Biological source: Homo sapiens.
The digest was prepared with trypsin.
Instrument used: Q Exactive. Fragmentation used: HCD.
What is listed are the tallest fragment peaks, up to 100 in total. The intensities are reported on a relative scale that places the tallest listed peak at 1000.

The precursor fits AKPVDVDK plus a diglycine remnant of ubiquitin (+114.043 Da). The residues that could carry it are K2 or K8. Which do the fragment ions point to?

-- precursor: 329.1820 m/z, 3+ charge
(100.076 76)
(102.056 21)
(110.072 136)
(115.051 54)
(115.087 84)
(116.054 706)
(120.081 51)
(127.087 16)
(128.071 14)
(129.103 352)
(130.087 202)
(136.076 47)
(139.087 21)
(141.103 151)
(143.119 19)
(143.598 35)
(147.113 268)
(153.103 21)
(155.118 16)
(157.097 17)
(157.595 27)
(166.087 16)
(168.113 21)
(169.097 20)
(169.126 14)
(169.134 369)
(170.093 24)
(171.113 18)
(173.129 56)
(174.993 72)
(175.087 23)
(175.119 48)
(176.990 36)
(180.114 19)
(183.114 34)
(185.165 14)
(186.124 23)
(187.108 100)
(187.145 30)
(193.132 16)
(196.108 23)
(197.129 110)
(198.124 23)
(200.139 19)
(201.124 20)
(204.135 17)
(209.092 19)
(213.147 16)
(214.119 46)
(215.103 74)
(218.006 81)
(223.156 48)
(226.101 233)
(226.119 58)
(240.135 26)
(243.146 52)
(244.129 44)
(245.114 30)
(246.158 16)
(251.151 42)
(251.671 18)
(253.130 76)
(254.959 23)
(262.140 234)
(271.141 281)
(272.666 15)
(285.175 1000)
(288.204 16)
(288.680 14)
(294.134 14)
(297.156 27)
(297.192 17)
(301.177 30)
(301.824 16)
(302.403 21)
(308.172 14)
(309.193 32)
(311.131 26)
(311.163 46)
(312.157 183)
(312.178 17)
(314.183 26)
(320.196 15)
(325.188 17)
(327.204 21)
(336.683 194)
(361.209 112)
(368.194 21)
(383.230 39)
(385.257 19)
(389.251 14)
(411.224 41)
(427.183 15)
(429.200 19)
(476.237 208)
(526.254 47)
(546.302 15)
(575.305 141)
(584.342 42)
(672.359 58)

K2 carries the modification: AK(+114.04)PVDVDK. The signal assigned to y1 at 147.113, y2 at 262.140 and y4 at 476.237 is compatible with K2 and not with K8.

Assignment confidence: very high, 99%
Ion assignments:
129.103 y1-H2O
130.087 y1-NH3
147.113 y1
157.595 b2++
244.129 y2-H2O
245.114 y2-NH3
262.140 y2
297.156 b2-NH3
312.157 int(PVD)
314.183 b2
336.683 y6++
361.209 y3
411.224 int(PVDV)
429.200 int(VDVD)
476.237 y4
526.254 int(PVDVD)
575.305 y5
672.359 y6